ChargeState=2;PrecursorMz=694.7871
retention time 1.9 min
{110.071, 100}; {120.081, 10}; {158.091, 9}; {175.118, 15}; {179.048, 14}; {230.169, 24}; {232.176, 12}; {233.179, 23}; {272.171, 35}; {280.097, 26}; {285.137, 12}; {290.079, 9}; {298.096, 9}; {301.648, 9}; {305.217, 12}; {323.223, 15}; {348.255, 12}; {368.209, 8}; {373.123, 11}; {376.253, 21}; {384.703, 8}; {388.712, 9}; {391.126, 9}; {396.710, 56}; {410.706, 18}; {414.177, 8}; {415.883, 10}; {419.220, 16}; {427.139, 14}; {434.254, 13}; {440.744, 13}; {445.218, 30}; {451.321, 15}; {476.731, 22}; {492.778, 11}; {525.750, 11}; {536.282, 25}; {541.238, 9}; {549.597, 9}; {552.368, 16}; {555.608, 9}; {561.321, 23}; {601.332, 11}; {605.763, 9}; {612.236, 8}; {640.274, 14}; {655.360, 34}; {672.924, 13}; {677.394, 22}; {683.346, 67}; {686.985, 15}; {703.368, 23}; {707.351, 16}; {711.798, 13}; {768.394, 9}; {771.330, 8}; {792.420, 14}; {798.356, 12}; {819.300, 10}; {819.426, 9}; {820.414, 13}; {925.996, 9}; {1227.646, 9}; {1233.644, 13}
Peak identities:
imm. H: 110.071
imm. F: 120.081
y1: 179.048
y2: 280.097
a1: 348.255
b1: 376.253
y3-H2O: 391.126
b4++: 410.706
int. HC[+57.0215]E: 427.139
b2: 536.282
b7++: 605.763
a3: 655.360
b3: 683.346
b4: 820.414
ID: [+304.2071]-AC[+57.0215]FHC[+57.0215]ETC[+57.0215]
P(correct): 0.98
Intensity explained: 34%
Cleavages seen: 6 of 7
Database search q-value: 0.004
Protein: LIM and SH3 domain protein 1 (LASP1, Q14847)
Specificity: one end was not made by the enzyme
Stretches of unproven order: C5-E6

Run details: Source organism: Homo sapiens. Conditions of this sample: run type: fraction series; material: spinal cord tissue; extract: high-pH reversed-phase peptide fraction; fraction: 54. Proteins were cut into peptides with trypsin. Mass spectrometer: Orbitrap Astral. Fragmentation method: HCD.